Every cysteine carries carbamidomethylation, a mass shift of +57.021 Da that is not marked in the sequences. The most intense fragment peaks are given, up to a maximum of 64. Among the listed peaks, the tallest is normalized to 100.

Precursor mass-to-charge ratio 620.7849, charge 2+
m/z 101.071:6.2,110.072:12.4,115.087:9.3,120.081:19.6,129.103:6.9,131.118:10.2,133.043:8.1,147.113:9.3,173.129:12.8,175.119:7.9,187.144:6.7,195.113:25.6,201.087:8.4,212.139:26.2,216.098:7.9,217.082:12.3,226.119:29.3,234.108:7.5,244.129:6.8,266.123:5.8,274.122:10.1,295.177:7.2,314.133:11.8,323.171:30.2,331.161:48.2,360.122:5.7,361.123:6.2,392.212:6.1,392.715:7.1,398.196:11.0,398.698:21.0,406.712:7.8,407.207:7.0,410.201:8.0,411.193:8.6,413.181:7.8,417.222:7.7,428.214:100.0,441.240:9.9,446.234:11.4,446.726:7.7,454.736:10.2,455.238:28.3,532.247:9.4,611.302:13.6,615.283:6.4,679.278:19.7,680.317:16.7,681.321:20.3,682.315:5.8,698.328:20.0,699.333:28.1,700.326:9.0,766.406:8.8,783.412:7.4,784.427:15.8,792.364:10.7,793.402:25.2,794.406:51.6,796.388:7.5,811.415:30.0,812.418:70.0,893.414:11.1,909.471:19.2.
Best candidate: EAFTIM[Oxidation]DQNR
Confidence in the match: strong, 90%
Other possibilities: none in contention
Modified residues: oxidation on M6
Formula: C51H81N15O19S
Precursor error: -0.1 ppm
Intensity explained: 10%
Bond coverage: 7 of 9
Neutral mass: 1239.555 Da
Order not fixed by the main ion series: E1-A2, Q8-N9
Fragment ions: 175.119 (y1); 417.222 (y3); 532.247 (y4); 679.278 (y5); 792.364 (y6); 893.414 (y7); 201.087 (b2); 615.283 (y5-CH4SO); 101.071 (imm Q); 120.081 (imm F)

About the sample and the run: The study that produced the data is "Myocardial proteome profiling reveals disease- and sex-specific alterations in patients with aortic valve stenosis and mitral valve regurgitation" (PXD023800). The sample was sourced from Homo sapiens. Sample conditions: run type: pooled QC; method: Q Exactive HF-X, label-free data-dependent acquisition, unfractionated. Proteins were subjected to digestion with trypsin. Fragmentation by HCD.